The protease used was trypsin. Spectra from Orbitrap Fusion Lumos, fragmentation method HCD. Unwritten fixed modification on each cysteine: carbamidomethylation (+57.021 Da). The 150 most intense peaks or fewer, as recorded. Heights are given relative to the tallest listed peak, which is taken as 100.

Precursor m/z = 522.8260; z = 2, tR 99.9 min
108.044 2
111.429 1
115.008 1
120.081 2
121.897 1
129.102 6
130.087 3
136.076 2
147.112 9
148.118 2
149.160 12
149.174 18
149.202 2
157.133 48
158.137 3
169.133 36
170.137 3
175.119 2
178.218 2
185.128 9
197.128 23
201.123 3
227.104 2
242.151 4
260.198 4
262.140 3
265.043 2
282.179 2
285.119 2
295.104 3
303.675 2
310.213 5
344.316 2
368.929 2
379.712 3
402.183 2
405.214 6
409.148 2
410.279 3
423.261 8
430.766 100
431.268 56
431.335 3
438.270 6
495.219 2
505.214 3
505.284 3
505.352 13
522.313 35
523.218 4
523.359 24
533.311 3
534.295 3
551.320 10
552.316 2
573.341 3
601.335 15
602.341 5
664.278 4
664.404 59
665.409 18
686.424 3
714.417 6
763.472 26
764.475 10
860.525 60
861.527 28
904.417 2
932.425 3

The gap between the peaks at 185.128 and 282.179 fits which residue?
Delta = 97.051; match: proline (P) (residue mass 97.053).

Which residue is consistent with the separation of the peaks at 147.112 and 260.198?
The difference is 113.086, which corresponds to leucine or isoleucine (L/I), residue mass 113.084.

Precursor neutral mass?
It is 1043.637 Da, since (m/z − 1.00728) × 2 gives that value.

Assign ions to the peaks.
y7++ (430.766), y7 (860.525), y5 (664.404), y7++ 13C (431.268), a2 (157.133), internal PV-CO (169.133), y7 13C (861.527), y6 (763.472), internal PV (197.128), y5 13C (665.409), internal PVIQY (601.335), y6 13C (764.475), y4 (551.320), y1 (147.112), b2 (185.128), y3 (423.261), internal PVIQYL (714.417), y1-H2O (129.102), internal PVIQ (438.270), internal IQY (405.214), internal PVIQY 13C (602.341), internal IPV (310.213), y2 (260.198), internal IQ (242.151), internal PV-CO 13C (170.137), y4-NH3 (534.295), y1-NH3 (130.087), a2 13C (158.137), y4-H2O (533.311), b3 (282.179), y1 13C (148.118), Y immonium (136.076)

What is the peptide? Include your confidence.
AIPVIQYLK
Conf.: 0.99
Alternative assignments: none close